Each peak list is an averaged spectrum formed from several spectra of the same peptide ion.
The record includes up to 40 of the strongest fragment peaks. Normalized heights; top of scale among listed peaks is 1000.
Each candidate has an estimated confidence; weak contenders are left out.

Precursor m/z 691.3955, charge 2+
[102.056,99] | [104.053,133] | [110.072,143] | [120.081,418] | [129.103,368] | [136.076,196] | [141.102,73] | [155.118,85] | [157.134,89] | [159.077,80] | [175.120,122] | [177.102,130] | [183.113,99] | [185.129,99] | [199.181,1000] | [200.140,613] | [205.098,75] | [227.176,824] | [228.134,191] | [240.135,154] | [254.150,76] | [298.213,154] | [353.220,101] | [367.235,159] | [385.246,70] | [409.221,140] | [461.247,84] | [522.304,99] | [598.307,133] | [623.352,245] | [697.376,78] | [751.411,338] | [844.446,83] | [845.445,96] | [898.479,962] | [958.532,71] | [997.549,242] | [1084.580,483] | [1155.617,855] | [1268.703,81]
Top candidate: LLASVFQTLRAY (0.99)
Elemental formula: C65H104N16O17
Calculated monoisotopic mass: 1380.7765 Da
Explained intensity: 68%
Bonds covered: 9 of 11
Source protein: Tryptophan biosynthesis protein TrpCF (trpC, P00909)
Ion assignments:
120.081,immonium F
136.076,immonium Y
157.134,int. LA-CO
159.077,int. AS
185.129,int. LA
199.181,a2
227.176,b2
298.213,b3
367.235,b4-H2O
385.246,b4
409.221,y3
522.304,y4
623.352,y5
751.411,y6
898.479,y7
997.549,y8
1084.580,y9
1155.617,y10
1268.703,y11

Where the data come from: Organism of origin: Escherichia coli. MS2 fragmentation method: HCD.